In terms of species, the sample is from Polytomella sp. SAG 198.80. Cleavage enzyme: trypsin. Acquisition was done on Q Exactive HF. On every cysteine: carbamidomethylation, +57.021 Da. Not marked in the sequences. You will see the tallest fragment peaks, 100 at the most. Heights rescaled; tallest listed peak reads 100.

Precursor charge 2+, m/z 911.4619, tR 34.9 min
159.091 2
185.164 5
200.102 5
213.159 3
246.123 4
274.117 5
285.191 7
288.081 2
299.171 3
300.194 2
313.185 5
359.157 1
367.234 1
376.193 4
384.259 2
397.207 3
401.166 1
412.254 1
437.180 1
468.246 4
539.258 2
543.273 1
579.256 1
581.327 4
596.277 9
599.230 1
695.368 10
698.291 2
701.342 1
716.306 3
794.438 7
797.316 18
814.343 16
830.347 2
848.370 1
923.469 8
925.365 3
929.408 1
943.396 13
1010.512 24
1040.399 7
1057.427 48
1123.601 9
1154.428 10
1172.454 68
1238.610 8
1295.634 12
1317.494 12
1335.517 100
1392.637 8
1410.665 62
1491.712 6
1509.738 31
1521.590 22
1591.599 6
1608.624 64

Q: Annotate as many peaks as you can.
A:
397.207	y3
468.246	y4
581.327	y5
695.368	y6
794.438	y7
1010.512	y9
1123.601	y10
1238.610	y11
1295.634	y12
1410.665	y13
1509.738	y14
200.102	b3
313.185	b4
412.254	b5
285.191	a4
384.259	a5
288.081	internal N(deam)GD
299.171	internal NLA
401.166	internal N(deam)GDI

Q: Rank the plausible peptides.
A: AGAIVN(deam)GDISEVNLASYK (confidence 99%)

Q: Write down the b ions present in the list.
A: b3, b4 and b5.

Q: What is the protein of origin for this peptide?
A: Peroxiredoxin (PPAR00522_LOCUS22015, A0A7S0YR55, Polytomella parva), residues 15 to 32.

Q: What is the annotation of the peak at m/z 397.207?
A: mz=397.207; ion=y3; description=the last 3 residues (SYK), charge 1+

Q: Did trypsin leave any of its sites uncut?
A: The peptide contains none.